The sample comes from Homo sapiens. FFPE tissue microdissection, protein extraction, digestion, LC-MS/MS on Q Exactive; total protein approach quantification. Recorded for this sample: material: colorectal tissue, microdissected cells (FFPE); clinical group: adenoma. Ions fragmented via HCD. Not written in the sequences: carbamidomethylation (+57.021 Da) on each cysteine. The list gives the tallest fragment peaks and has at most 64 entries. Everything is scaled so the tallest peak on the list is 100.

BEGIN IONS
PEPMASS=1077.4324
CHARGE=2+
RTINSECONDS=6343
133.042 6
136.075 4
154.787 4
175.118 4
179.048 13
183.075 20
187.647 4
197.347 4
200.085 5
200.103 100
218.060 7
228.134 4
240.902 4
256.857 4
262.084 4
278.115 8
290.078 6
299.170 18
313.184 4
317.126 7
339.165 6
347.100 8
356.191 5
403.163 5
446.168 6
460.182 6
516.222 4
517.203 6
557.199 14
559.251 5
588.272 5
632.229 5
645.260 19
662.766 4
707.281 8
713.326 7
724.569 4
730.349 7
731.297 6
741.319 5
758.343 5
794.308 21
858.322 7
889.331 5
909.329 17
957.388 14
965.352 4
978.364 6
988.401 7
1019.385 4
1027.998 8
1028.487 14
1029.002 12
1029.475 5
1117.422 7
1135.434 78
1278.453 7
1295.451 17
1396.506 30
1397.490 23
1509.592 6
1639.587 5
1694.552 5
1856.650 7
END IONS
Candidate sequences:
- AQVGCEITCPEN(+0.98)SHYEVC	high
Formula: C87H132N24O34S3
Explained intensity: 70%
Species: Homo sapiens
Fragment assignments: 133.042: immonium C(cam) | 136.075: immonium Y | 179.048: y1 | 183.075: b2-NH3 | 200.103: b2 | 218.060: int(GC) | 228.134: int(QV) | 262.084: int(TC) | 278.115: y2 | 290.078: int(CE) | 299.170: b3 | 317.126: int(VGC) | 339.165: b4-NH3 | 347.100: int(GCE) | 356.191: b4 | 403.163: int(CEI) | 446.168: int(VGCE) | 460.182: int(GCEI) | 516.222: b5 | 517.203: int(SHYE) | 645.260: b6 | 707.281: y5 | 730.349: a7 | 741.319: b7-NH3 | 758.343: b7 | 794.308: y6 | 909.329: y7 | 988.401: b17²⁺ | 1117.422: y9-H2O | 1135.434: y9 | 1278.453: y10-NH3 | 1295.451: y10 | 1396.506: y11 | 1509.592: y12